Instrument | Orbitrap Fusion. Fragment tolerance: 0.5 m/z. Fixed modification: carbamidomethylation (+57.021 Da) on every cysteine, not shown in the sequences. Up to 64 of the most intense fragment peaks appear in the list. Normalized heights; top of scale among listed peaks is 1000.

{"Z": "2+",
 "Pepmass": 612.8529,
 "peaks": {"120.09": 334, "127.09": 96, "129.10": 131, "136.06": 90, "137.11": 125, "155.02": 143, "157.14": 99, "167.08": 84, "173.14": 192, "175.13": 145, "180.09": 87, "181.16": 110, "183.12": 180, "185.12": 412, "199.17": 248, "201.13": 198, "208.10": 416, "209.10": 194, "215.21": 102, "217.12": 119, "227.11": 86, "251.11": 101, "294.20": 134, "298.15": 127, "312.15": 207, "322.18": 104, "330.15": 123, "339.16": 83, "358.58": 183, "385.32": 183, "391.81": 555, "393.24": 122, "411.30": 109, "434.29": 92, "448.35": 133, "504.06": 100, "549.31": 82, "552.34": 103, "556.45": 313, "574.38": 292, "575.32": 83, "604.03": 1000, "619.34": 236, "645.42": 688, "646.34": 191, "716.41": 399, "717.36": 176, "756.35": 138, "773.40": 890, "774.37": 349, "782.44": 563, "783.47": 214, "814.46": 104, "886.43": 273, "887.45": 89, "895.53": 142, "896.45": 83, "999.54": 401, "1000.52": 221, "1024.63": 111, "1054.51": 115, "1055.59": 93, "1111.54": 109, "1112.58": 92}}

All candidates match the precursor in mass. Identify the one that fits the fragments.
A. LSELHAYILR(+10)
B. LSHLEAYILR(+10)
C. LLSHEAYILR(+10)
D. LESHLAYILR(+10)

A fits best. Matched fragment ions of the b and y series: 15 for A, 12 for B, 10 for C and 11 for D.

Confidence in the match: confident
Marked peaks: 136.06 is imm(Y), 167.08 is y1-H2O, 173.14 is a2, 183.12 is b2-H2O, 185.12 is y1, 201.13 is b2, 298.15 is y2, 312.15 is b3-H2O, 330.15 is b3, 391.81 is y6²⁺, 393.24 is y3-H2O, 411.30 is y3, 448.35 is y7²⁺, 552.34 is a5, 556.45 is y9²⁺, 574.38 is y4, 575.32 is y4+i, 604.03 is p-H2O²⁺, 645.42 is y5, 646.34 is y5+i, 782.44 is y6, 783.47 is y6+i, 814.46 is b7, 895.53 is y7, 896.45 is y7+i, 1024.63 is y8, 1111.54 is y9, 1112.58 is y9+i